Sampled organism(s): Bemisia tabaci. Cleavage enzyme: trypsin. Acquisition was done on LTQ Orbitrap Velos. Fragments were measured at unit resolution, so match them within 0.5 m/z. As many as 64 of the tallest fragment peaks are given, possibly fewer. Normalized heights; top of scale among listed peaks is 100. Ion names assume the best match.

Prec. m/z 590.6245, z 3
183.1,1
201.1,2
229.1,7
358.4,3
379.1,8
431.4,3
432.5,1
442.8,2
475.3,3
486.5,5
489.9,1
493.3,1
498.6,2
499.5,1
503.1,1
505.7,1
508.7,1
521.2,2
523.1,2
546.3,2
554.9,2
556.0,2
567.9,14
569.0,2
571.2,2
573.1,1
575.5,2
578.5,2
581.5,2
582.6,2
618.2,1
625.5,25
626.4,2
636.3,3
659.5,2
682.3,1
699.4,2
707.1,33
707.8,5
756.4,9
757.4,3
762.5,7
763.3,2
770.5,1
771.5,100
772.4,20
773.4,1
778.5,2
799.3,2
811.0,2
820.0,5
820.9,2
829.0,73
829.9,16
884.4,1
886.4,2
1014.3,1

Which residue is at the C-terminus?
Lysine (K)

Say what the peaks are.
[(431.4, "y4"), (432.5, "y4 isotope"), (442.8, "y8++"), (486.5, "y9++"), (521.2, "b4"), (546.3, "y5"), (567.9, "y10++"), (625.5, "y11++"), (636.3, "b5"), (707.1, "y12++"), (756.4, "y7"), (757.4, "y7 isotope"), (762.5, "y13-H2O++"), (771.5, "y13++"), (820.0, "y14-H2O++"), (829.0, "y14++")]

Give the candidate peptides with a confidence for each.
1. IDEYDYSKPLDGQVK (0.99)

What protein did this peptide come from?
Succinate dehydrogenase [ubiquinone] flavoprotein subunit, mitochondrial (BEMITA_LOCUS4315, A0A9P0A647), residues 647 to 661 (other genes whose proteins hold it: 1).

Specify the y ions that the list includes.
y4, y5, y7, y8, y9, y10, y11, y12, y13 and y14.

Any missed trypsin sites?
There are none.

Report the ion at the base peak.
m/z 771.5, ion y13++, the last 13 residues (EYDYSKPLDGQVK), charge 2+.